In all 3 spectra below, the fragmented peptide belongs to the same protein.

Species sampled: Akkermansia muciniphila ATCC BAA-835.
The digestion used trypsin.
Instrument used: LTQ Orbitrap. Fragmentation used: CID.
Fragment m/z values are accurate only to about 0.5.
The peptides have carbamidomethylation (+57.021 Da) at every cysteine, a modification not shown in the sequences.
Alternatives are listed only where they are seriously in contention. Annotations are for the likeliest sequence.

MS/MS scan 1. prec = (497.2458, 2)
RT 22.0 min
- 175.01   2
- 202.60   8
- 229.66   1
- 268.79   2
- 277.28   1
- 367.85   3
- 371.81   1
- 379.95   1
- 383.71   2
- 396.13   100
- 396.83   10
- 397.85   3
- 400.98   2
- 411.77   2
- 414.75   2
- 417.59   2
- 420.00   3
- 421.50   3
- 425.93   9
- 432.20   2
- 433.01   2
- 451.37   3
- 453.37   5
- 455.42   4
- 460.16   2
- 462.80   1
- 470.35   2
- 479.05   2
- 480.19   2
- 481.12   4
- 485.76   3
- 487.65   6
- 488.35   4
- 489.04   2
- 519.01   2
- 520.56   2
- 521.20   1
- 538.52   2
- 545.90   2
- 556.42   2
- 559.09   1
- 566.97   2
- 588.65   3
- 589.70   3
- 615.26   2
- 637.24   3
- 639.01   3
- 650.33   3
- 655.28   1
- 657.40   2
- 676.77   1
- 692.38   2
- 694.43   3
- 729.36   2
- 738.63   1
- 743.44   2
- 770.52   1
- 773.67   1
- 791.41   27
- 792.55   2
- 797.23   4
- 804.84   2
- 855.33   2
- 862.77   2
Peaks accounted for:
451.37,y3 +FER
637.24,y5 +VS
694.43,y6 +G
791.41,y7 +P
396.13,y7(2+)
488.35,prec-18(2+)
792.55,y7 M+1
Candidate peptides:
1) MAPGVSFER (confident, 99%)

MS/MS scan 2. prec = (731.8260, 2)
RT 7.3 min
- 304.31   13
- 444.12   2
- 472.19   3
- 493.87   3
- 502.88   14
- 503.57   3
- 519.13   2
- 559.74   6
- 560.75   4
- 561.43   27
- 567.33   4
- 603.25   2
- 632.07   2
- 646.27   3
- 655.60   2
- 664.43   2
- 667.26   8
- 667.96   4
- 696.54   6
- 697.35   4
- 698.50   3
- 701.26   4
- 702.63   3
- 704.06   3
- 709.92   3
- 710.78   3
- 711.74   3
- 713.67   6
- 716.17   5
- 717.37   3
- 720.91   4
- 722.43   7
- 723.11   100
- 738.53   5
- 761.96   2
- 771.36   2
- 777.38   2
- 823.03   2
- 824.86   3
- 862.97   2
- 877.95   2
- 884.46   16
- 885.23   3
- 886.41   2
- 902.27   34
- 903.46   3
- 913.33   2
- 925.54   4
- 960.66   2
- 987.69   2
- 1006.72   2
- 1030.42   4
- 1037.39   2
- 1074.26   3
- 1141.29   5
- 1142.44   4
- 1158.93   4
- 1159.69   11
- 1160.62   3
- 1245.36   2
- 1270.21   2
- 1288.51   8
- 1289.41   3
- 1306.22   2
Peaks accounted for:
304.31,y2 +ER
561.43,y5 +GAE
502.88,y9(2+)
567.33,y10(2+) +E
667.26,y12(2+) +AE
716.17,b6
902.27,b8 +AD
1030.42,b10 +GA
1159.69,b11 +E
1288.51,b12 +E
884.46,b8-18
723.11,prec-18(2+)
717.37,b6 M+1
1160.62,b11 M+1
1289.41,b12 M+1
Candidate peptides:
1) EAEETRADGAEER (confident, 99%)

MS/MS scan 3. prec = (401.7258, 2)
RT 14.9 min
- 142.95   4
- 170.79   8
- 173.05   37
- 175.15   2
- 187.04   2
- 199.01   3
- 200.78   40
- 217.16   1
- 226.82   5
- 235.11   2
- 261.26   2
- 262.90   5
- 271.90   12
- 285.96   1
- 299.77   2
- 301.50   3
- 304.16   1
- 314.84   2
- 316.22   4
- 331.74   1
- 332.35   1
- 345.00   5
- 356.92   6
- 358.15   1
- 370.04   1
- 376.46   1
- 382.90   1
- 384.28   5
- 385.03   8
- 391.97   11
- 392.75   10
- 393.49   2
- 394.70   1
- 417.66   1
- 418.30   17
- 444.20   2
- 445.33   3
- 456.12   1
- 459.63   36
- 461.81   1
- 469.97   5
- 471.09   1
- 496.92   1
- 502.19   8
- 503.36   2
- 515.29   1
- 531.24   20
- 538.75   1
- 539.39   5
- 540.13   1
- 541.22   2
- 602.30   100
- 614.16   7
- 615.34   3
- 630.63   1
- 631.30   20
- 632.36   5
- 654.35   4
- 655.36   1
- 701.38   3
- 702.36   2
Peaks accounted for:
418.30,y3 +NER
531.24,y4 +I
602.30,y5 +A
200.78,b2 +SL
271.90,b3 +A
385.03,b4 +I
173.05,a2
Candidate peptides:
1) SLAINER (confident, 98%)

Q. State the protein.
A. ATP-dependent zinc metalloprotease FtsH (ftsH, B2UMY1).

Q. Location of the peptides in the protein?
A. MAPGVSFER (481-489), SLAINER (541-547), EAEETRADGAEER (770-782).

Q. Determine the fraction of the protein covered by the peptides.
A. 4% of the protein: 29 of 812 residues.